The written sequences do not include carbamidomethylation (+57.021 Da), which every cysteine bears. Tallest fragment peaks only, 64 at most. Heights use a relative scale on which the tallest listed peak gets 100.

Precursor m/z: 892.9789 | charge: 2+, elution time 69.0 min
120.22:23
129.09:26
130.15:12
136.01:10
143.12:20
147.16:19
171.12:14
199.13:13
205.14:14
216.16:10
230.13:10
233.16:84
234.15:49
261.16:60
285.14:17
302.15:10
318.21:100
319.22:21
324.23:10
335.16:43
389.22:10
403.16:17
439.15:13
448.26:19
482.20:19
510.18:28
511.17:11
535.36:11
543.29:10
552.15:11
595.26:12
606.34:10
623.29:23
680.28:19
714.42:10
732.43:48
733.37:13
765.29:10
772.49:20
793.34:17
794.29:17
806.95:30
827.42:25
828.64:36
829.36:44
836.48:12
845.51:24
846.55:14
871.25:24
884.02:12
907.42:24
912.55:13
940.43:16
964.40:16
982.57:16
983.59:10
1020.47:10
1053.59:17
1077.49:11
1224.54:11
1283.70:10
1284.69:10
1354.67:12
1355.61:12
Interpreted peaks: 147.16 is y1, 234.15 is y2, 335.16 is y3, 448.26 is y4, 732.43 is y7, 845.51 is y8, 982.57 is y9, 1283.70 is y12, 1354.67 is y13, 836.48 is y16++, 261.16 is b2, 318.21 is b3, 940.43 is b9, 1224.54 is b12, 129.09 is y1-H2O, 216.16 is y2-H2O, 233.16 is a2, 714.42 is y7-H2O or b7-H2O, 827.42 is y16-H2O++ or y8-H2O, 1053.59 is y10 or b10, 884.02 is precursor-H2O++, 120.22 is immonium F, 733.37 is y7 isotope, 846.55 is y8 isotope, 983.59 is y9 isotope, 1284.69 is y12 isotope, 1355.61 is y13 isotope
First choice: IFGIADDAHIGNLLTSK, secure
Chemical formula: C80H129N21O25
Calculated monoisotopic mass: 1783.9468 Da
Explained intensity: 53%
Cleavages seen: 13 of 16
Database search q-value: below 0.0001
Source protein: Protein C-mannosyl-transferase DPY19L1 (DPY19L1, Q2PZI1)
Protein positions: 361-377
Neutral mass: 1783.943 Da
Order not fixed by the main ion series: D6-A8, G11-N12

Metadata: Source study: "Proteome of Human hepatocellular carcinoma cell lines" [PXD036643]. The sample was obtained from Homo sapiens. Sample details: run type: fraction series; strain: HCCLM3; material: cultured cells; health: hepatocellular carcinoma; medium: DMEM with 10% fetal bovine serum; extract: whole-cell lysate tryptic peptides, high-pH reversed-phase fractionated; fraction: 1. Proteins were proteolysed with trypsin. Recorded with HCD fragmentation (instrument: Q Exactive HF). The fragment scans are low resolution (about ±0.5 m/z).